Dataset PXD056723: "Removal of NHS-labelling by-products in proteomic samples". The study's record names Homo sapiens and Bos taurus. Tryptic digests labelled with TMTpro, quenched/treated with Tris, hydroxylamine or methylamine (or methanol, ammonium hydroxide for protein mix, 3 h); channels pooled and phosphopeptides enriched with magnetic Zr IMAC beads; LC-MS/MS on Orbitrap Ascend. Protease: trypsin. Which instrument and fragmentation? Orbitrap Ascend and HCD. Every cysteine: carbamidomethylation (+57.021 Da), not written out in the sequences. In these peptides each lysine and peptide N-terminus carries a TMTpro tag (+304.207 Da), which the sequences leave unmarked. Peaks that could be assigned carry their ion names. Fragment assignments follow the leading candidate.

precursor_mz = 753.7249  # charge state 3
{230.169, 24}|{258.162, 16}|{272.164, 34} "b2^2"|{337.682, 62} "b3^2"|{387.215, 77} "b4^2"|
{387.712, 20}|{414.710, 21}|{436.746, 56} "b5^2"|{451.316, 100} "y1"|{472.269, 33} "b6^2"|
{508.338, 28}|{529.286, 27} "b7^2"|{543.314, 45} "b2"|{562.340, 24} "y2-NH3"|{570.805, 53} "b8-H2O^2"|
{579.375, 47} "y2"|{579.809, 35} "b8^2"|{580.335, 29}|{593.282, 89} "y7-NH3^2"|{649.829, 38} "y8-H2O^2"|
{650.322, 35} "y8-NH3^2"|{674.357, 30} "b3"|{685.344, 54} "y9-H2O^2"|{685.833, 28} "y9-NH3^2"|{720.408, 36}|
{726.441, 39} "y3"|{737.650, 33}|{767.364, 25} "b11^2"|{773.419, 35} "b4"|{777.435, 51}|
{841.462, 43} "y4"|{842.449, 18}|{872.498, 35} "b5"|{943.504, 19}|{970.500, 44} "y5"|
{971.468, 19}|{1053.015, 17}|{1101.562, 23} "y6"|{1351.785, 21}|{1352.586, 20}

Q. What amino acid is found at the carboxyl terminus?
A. Lysine, symbol K.

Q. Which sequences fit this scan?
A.
1. THMVVANTMEDFQK: secure

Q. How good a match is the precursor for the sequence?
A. The error is -6.9 ppm relative to the theoretical m/z of 753.7301.

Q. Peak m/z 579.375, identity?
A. At m/z 579.375 the ion is y2, which denotes the last 2 residues (QK), charge 1+.

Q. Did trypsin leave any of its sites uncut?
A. No, none.

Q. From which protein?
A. Bifunctional glutamate/proline--tRNA ligase (EPRS1, P07814, Homo sapiens), residues 1422 to 1435; it is shared, with other genes numbering 1.